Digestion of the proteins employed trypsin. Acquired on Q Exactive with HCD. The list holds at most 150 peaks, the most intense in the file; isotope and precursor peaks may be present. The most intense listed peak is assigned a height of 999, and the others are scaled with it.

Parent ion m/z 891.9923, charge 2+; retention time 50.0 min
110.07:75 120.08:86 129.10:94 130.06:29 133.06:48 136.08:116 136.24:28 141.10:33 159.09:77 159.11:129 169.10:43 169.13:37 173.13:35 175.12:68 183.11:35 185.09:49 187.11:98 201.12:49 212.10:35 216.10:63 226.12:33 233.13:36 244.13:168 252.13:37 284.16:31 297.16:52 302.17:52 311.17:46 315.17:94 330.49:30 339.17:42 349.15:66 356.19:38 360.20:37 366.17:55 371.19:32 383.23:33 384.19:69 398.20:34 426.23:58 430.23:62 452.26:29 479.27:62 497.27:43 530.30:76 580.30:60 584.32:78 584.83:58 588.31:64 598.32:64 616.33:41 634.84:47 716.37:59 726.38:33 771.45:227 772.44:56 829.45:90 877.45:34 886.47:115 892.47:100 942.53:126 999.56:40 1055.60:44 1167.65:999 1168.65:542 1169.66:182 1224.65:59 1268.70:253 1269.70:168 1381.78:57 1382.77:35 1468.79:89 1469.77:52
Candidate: SVGASLTPALDQINQIR, probability 0.99
Mods: none
Monoisotopic mass: 1781.9636 Da
Cleavages seen: 11 of 16
Order not fixed by the main ion series: S1-V2, P8-A9, Q12-I13, N14-I16
Peaks accounted for: 175.12 y1 +R, 530.30 y4 +NQI, 771.45 y6 +QI, 886.47 y7 +D, 999.56 y8 +L, 1167.65 y10 +PA, 584.32 y10^2, 1268.70 y11 +T, 634.84 y11^2, 1381.78 y12 +L, 1468.79 y13 +S, 187.11 b2 +SV, 244.13 b3 +G, 315.17 b4 +A, 616.33 b7 +SLT, 169.10 b2-18, 226.12 b3-18, 297.16 b4-18, 384.19 b5-18, 497.27 b6-18, 598.32 b7-18, 159.11 a2, 173.13 internal SL-28, 183.11 internal SL-18, 201.12 internal SL, 216.10 internal GAS, 284.16 internal SLT-18, 302.17 internal SLT, 356.19 internal QIN, 383.23 internal LTPA, 584.83 y10^2 isotope, 1168.65 y10 isotope, 1169.66 y10 2nd isotope, 1269.70 y11 isotope, 1382.77 y12 isotope